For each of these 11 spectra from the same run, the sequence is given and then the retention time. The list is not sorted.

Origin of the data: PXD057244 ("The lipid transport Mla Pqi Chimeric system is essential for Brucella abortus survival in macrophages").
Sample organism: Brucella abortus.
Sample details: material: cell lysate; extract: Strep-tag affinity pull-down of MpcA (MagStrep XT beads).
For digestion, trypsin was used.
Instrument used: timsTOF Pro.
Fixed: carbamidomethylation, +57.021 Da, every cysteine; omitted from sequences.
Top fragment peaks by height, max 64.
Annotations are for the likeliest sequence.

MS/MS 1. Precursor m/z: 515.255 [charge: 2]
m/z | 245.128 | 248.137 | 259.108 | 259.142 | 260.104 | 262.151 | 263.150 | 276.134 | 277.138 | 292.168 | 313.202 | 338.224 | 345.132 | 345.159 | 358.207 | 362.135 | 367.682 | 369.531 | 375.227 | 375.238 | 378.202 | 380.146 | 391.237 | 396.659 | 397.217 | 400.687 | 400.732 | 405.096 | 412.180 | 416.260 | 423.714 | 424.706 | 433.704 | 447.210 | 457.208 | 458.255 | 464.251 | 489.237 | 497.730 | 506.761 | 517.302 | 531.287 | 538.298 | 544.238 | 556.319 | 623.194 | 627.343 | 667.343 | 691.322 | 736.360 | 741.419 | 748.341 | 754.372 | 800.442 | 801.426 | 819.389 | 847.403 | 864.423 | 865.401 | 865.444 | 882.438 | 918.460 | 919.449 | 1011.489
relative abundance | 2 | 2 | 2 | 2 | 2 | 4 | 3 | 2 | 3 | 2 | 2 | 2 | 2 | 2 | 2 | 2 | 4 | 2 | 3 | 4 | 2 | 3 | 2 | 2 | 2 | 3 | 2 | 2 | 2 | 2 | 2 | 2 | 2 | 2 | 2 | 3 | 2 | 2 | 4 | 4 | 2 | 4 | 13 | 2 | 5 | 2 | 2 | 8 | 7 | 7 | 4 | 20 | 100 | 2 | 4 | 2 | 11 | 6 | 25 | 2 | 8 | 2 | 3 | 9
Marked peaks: 262.151 (y2 +SR), 375.238 (y3 +L), 538.298 (y4 +Y), 667.343 (y5 +E), 754.372 (y6 +S), 882.438 (y7 +Q), 276.134 (b2 +FQ), 245.128 (y2-NH3), 358.207 (y3-NH3), 736.360 (y6-H2O), 864.423 (y7-H2O), 865.401 (y7-NH3), 259.108 (b2-NH3), 345.159 (b3-H2O), 248.137 (a2), 362.135 (internal SEY-H2O), 380.146 (internal SEY)
Candidate: FQSEYLSR
P(correct): 99%
Elution time: 21.1 minutes

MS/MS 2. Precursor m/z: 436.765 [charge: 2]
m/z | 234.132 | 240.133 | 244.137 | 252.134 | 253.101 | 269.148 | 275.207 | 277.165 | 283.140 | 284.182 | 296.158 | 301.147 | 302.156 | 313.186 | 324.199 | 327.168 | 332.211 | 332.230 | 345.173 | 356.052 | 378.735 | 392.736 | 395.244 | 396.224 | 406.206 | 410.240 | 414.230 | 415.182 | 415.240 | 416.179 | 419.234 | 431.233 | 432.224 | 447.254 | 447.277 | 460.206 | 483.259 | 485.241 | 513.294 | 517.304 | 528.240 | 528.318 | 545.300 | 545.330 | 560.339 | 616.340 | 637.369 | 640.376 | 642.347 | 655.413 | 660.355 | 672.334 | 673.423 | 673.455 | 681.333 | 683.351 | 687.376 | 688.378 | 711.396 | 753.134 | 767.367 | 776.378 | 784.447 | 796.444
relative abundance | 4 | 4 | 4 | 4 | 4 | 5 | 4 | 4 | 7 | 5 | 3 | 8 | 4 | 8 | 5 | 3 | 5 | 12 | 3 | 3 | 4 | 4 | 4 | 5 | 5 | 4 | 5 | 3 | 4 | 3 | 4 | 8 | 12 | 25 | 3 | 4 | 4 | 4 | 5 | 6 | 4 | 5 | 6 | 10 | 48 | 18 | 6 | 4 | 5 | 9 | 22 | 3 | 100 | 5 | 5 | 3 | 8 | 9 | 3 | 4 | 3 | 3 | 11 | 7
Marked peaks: 275.207 (y2 +KK), 332.230 (y3 +G), 447.254 (y4 +D), 560.339 (y5 +I), 673.423 (y6 +L), 313.186 (b3 +AQL), 655.413 (y6-H2O), 784.447 (y7-NH3), 296.158 (b3-NH3), 301.147 (internal DGK), 414.230 (internal IDGK)
Candidate: AQLIDGKK
P(correct): 99%
Elution time: 8.6 minutes

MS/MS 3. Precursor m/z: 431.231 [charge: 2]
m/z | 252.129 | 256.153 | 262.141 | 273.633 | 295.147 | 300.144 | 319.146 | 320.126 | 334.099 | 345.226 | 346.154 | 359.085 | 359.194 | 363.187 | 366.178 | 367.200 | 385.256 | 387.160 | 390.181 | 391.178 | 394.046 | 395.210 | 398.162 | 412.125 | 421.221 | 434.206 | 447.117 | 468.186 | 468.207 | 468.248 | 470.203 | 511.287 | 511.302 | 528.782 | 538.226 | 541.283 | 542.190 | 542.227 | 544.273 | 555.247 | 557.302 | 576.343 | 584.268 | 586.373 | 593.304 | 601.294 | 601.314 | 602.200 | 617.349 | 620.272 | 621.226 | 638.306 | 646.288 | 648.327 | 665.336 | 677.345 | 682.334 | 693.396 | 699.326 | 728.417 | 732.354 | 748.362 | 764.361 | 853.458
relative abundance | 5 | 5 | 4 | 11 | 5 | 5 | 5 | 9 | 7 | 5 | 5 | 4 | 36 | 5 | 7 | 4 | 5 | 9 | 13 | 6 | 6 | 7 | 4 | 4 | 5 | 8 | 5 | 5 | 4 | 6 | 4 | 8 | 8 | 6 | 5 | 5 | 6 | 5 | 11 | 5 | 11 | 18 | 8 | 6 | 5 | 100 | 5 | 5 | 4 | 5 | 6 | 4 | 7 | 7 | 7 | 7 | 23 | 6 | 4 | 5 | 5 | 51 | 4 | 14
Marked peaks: 262.141 (y2 +DK), 359.194 (y3 +P), 544.273 (y5 +NA), 601.294 (y6 +G), 748.362 (y7 +F), 584.268 (y6-NH3)
Candidate: IFGNAPDK
P(correct): 90%
Elution time: 15.9 minutes

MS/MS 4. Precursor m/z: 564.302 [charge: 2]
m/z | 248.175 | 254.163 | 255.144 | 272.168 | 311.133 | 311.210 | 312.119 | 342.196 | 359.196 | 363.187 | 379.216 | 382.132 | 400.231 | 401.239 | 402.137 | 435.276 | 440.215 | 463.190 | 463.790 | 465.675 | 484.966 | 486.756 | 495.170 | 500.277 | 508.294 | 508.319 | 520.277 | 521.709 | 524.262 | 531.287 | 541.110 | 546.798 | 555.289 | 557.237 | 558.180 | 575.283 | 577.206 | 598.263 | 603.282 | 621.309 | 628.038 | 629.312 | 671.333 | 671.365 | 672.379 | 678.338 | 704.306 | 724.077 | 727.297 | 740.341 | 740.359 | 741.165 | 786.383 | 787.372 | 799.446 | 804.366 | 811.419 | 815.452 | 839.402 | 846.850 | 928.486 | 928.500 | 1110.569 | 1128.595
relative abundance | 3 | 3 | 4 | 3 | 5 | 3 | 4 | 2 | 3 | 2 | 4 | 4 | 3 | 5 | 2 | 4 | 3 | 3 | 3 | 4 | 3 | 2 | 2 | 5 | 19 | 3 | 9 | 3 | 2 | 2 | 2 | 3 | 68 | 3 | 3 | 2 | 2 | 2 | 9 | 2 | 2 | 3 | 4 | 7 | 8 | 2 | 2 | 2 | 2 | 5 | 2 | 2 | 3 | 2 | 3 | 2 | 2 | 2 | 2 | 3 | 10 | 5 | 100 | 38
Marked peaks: 272.168 (y2 +PR), 508.294 (y4 +HV), 671.365 (y5 +Y), 799.446 (y6 +K), 400.231 (y6²⁺), 928.500 (y7 +E), 500.277 (y8²⁺ +A), 254.163 (y2-H2O), 255.144 (y2-NH3), 311.133 (b3-H2O), 312.119 (b3-NH3), 440.215 (b4-NH3), 603.282 (b5-NH3), 740.341 (b6-NH3), 839.402 (b7-NH3), 555.289 (precursor-H2O²⁺)
Candidate: QAEKYHVPR
P(correct): 99%
Elution time: 10.3 minutes

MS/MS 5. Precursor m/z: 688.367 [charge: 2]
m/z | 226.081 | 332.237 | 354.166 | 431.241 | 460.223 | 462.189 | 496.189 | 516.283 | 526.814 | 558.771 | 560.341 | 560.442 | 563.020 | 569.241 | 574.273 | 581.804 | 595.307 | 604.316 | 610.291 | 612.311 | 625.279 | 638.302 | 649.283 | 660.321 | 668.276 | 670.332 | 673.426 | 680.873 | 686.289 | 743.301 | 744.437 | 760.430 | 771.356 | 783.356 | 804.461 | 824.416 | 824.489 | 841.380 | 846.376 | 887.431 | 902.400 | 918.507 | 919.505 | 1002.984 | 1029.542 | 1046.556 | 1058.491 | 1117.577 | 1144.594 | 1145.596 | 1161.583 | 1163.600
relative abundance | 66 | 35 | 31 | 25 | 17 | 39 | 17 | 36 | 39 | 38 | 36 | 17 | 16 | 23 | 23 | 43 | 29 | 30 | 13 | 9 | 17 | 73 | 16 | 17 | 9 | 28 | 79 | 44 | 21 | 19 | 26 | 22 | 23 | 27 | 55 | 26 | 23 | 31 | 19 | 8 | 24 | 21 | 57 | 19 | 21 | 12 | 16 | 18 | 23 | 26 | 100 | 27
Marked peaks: 560.341 (y6), 673.426 (y7 +L), 804.461 (y8 +M), 918.507 (y9 +N), 1046.556 (y10 +Q), 1161.583 (y11 +D), 887.431 (b8), 1029.542 (y10-NH3), 686.289 (b6-NH3)
Candidate: TIDQNMLASAALK
P(correct): 99%
Elution time: 35.6 minutes

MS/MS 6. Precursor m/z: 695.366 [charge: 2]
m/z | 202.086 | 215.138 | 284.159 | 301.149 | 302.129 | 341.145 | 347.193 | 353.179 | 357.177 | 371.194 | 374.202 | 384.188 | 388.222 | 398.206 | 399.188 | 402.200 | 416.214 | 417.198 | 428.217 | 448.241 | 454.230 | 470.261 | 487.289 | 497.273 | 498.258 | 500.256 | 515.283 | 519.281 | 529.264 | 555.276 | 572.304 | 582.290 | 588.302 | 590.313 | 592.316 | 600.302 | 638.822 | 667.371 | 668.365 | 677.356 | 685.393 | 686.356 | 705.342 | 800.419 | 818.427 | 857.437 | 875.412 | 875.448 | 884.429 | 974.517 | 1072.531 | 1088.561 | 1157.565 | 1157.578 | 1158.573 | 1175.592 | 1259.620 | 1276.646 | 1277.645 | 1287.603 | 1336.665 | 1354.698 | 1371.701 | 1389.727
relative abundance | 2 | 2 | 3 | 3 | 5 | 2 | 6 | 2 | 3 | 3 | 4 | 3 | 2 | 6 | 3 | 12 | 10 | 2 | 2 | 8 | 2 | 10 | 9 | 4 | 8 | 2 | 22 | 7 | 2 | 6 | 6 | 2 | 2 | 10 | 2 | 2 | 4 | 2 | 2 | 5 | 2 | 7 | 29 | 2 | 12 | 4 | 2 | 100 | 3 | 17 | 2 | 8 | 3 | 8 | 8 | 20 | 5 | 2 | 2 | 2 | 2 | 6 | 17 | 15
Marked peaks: 347.193 (y3 +AEK), 448.241 (y4 +T), 519.281 (y5 +A), 590.313 (y6 +A), 705.342 (y7 +D), 353.179 (y7²⁺), 818.427 (y8 +I), 875.448 (y9 +G), 974.517 (y10 +V), 1088.561 (y11 +N), 1175.592 (y12 +S), 588.302 (y12²⁺), 1276.646 (y13 +T), 638.822 (y13²⁺), 215.138 (b2 +IT), 416.214 (b4 +SN), 515.283 (b5 +V), 572.304 (b6 +G), 685.393 (b7 +I), 800.419 (b8 +D), 857.437 (y9-H2O), 1157.578 (y12-H2O), 1158.573 (y12-NH3), 1259.620 (y13-NH3), 284.159 (b3-H2O), 398.206 (b4-H2O), 399.188 (b4-NH3), 497.273 (b5-H2O), 498.258 (b5-NH3), 555.276 (b6-NH3), 667.371 (b7-H2O), 668.365 (b7-NH3), 388.222 (a4), 487.289 (a5), 686.356 (precursor-H2O²⁺), 1389.727 (precursor), 301.149 (internal SNV), 357.177 (internal GIDA), 371.194 (internal IDAA), 402.200 (internal TSNV), 1277.645 (y13+i)
Candidate: ITSNVGIDAATAEK
P(correct): 99%
Elution time: 22.6 minutes

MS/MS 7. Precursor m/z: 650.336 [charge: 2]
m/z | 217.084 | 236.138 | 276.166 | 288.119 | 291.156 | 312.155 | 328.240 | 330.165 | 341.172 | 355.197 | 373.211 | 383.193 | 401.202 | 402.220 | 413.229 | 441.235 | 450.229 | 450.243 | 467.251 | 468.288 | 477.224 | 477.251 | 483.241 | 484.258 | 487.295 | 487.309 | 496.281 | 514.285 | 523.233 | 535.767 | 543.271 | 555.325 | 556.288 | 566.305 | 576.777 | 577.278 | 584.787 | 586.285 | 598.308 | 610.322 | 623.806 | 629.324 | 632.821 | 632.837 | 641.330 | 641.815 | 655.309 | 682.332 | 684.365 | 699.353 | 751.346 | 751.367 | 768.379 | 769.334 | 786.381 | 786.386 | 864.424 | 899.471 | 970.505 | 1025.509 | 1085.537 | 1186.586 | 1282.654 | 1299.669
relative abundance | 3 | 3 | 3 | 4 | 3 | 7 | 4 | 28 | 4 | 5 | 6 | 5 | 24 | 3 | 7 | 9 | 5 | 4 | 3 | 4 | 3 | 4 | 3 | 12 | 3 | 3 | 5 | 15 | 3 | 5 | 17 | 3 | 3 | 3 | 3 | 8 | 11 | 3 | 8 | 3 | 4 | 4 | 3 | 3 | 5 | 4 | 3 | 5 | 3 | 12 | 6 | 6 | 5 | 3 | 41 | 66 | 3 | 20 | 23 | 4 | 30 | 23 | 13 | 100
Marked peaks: 276.166 (y2 +TR), 413.229 (y3 +H), 484.258 (y4 +A), 598.308 (y5 +N), 699.353 (y6 +T), 786.386 (y7 +S), 899.471 (y8 +L), 450.243 (y8²⁺), 970.505 (y9 +A), 1085.537 (y10 +D), 543.271 (y10²⁺), 1186.586 (y11 +T), 330.165 (b3 +LTD), 401.202 (b4 +A), 514.285 (b5 +L), 682.332 (y6-NH3), 341.172 (y6-H2O²⁺), 768.379 (y7-H2O), 441.235 (y8-H2O²⁺), 477.251 (y9-NH3²⁺), 584.787 (y11-H2O²⁺), 312.155 (b3-H2O), 383.193 (b4-H2O), 496.281 (b5-H2O), 684.365 (b7-H2O), 373.211 (a4), 641.330 (precursor-H2O²⁺), 641.815 (precursor-NH3²⁺), 1299.669 (precursor), 217.084 (internal TD), 288.119 (internal TDA)
Candidate: LTDALSTNAHTR
P(correct): 99%
Elution time: 14.7 minutes

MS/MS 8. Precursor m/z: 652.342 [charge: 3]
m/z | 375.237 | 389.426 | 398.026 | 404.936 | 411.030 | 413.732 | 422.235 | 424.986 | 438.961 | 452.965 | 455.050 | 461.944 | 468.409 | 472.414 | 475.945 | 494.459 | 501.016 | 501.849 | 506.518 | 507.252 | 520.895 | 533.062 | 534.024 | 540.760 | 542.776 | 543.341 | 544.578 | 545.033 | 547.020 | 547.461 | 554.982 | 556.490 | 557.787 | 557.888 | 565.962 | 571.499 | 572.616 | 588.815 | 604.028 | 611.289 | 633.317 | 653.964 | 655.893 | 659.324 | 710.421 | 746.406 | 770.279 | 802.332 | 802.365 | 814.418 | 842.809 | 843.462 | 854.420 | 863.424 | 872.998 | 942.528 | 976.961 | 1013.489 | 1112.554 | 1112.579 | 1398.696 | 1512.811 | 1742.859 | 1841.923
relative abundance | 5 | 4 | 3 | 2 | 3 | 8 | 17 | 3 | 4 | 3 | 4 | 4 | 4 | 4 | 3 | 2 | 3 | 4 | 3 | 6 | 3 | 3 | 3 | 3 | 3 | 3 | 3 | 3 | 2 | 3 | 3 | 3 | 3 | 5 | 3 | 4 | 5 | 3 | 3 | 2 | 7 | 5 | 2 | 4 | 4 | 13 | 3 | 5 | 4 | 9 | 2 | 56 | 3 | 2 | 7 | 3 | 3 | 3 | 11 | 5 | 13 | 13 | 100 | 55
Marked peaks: 375.237 (y3 +SIR), 633.317 (y5 +EE), 746.406 (y6 +L), 843.462 (y7 +P), 422.235 (y7²⁺), 942.528 (y8 +V), 557.787 (y10²⁺ +GD), 1512.811 (y13 +LER), 814.418 (y14²⁺ +D), 1742.859 (y15 +D), 1841.923 (y16 +V), 1013.489 (b9), 507.252 (b9²⁺), 1112.554 (b10 +V), 863.424 (y15-NH3²⁺)
Candidate: IVDDLERGDVPLEESIR
P(correct): 99%
Elution time: 35.9 minutes

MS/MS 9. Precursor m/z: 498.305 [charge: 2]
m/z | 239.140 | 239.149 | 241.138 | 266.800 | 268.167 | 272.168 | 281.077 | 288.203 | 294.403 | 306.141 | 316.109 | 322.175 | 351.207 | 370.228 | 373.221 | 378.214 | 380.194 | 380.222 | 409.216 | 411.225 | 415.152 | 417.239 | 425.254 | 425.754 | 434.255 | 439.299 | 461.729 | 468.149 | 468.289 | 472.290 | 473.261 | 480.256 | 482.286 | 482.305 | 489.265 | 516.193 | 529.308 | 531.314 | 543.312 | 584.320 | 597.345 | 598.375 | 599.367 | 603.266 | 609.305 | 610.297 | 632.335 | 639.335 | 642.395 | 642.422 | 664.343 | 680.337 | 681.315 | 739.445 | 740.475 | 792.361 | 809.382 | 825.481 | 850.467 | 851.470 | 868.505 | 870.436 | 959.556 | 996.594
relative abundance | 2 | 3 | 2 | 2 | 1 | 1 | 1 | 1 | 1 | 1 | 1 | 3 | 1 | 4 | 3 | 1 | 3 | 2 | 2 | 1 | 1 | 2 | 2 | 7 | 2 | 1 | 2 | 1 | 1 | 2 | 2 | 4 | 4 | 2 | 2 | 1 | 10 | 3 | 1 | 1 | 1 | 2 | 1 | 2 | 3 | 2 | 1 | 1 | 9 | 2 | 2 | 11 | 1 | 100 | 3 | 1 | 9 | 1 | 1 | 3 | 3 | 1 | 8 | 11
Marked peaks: 272.168 (y2 +PR), 373.221 (y3 +T), 472.290 (y4 +V), 529.308 (y5 +G), 642.395 (y6 +L), 739.445 (y7 +P), 370.228 (y7²⁺), 434.255 (y8²⁺ +Q), 850.467 (y8-NH3), 425.254 (y8-H2O²⁺), 239.149 (b2-H2O), 268.167 (internal PLG)
Candidate: KQPLGVTPR
P(correct): 99%
Further peaks fit a co-eluting peptide: DAEAEAYAR, charge 2, m/z 498.23; its peaks: 480.256 (y4), 516.193 (b5), 680.337 (y6), 809.382 (y7)
Elution time: 12.7 minutes

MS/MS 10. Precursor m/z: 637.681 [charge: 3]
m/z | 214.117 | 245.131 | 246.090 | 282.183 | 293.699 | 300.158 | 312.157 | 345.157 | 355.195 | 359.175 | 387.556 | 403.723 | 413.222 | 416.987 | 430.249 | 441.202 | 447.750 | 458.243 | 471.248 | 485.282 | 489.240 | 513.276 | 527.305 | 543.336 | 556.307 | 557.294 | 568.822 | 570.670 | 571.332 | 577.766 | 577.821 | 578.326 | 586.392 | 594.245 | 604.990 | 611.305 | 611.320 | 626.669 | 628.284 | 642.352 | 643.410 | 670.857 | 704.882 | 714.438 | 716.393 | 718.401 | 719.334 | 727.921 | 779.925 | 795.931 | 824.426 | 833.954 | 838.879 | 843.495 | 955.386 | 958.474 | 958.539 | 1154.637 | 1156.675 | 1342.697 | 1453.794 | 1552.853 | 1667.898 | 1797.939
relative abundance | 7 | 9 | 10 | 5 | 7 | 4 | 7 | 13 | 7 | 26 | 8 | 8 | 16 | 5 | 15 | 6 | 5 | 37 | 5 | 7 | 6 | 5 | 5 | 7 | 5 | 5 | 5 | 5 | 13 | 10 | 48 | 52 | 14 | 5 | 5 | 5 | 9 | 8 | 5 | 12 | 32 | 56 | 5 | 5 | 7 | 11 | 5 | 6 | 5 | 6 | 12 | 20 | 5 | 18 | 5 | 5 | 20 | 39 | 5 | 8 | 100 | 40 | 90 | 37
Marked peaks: 586.392 (y5), 293.699 (y5²⁺), 643.410 (y6 +G), 843.495 (y8 +EA), 1154.637 (y11 +PVD), 577.821 (y11²⁺), 642.352 (y12²⁺ +E), 670.857 (y13²⁺ +G), 1453.794 (y14 +I), 1552.853 (y15 +V), 833.954 (y16²⁺ +N), 556.307 (y16³⁺), 1797.939 (y17 +M), 245.131 (b2 +IM), 359.175 (b3 +N), 458.243 (b4 +V), 571.332 (b5 +I), 471.248 (y9-NH3²⁺), 568.822 (y11-H2O²⁺), 718.401 (y14-H2O²⁺), 611.320 (b6-NH3), 430.249 (a4), 543.336 (a5), 214.117 (internal NV), 246.090 (internal MN), 300.158 (internal IGE), 312.157 (internal PVD), 345.157 (internal MNV), 578.326 (y11²⁺+i)
Candidate: IMNVIGEPVDEAGPIKTK
P(correct): 99%
Elution time: 34.8 minutes

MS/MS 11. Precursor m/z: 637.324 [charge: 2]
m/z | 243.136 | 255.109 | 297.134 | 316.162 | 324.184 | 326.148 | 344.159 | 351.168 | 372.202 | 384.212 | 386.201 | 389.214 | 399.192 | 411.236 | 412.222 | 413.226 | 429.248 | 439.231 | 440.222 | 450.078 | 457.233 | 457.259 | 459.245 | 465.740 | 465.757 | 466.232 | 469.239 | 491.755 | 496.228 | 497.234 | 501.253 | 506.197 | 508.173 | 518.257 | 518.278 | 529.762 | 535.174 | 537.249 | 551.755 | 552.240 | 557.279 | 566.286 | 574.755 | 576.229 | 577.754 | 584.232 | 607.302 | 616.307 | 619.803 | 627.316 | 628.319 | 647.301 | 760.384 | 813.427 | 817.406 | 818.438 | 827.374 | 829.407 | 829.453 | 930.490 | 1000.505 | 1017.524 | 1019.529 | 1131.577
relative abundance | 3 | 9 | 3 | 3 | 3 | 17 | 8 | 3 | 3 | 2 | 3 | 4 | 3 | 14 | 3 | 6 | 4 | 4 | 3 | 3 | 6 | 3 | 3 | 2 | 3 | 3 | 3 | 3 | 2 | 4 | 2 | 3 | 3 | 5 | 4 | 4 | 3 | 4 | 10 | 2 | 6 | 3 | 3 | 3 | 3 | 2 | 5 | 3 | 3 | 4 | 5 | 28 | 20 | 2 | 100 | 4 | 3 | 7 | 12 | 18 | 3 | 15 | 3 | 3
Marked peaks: 389.214 (y3 +VDR), 518.257 (y4 +E), 647.301 (y5 +E), 760.384 (y6 +I), 817.406 (y7 +G), 930.490 (y8 +I), 1017.524 (y9 +S), 566.286 (y10²⁺ +N), 344.159 (b4), 1000.505 (y9-NH3), 557.279 (y10-H2O²⁺), 326.148 (b4-H2O), 439.231 (b5-H2O), 497.234 (b6-NH3), 316.162 (a4), 628.319 (precursor-H2O²⁺), 243.136 (internal IE), 386.201 (internal ANSI)
Candidate: AANSIGIEEVDR
P(correct): 99%
Elution time: 24.8 minutes